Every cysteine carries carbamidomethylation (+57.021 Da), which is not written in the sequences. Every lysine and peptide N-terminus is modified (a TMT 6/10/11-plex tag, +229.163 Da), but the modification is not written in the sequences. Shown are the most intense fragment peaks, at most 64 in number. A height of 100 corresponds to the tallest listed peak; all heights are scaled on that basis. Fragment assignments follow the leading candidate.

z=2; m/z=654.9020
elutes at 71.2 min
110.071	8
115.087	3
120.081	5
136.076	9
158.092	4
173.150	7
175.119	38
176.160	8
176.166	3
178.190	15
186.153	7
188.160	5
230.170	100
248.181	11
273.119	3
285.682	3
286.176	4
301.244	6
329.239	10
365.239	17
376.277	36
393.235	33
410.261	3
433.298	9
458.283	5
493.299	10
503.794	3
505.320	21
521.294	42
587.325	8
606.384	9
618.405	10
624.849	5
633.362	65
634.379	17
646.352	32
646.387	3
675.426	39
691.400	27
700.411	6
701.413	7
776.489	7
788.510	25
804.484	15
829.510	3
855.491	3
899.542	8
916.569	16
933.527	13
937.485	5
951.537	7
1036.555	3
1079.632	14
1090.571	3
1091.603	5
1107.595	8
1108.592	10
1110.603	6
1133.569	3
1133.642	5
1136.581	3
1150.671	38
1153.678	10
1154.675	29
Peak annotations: 136.076 (immonium Y); 230.170 (tag ion); 365.239 (a1); 376.277 (y1); 393.235 (b1); 493.299 (a2); 505.320 (y2); 521.294 (b2); 606.384 (a3); 618.405 (y3); 634.379 (b3); 646.387 (p-NH3++); 675.426 (y4); 691.400 (b4); 776.489 (a5); 788.510 (y5); 804.484 (b5); 899.542 (y6-NH3); 916.569 (y6); 933.527 (b6)
Assignment: YQLGIEK - 99%
PTMs: only the fixed ones
Formula: C55[13C]8H103N11[15N]2O16
Calculated monoisotopic mass: 1307.7855 Da
Precursor mass error: +3.0 ppm
Share of listed intensity explained: 51%
Bond coverage: 6 of 6
Protein's organism: Homo sapiens
Order not fixed by the main ion series: none

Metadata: Species sampled: Homo sapiens. Digested with trypsin. Spectra from Q Exactive, fragmentation method HCD.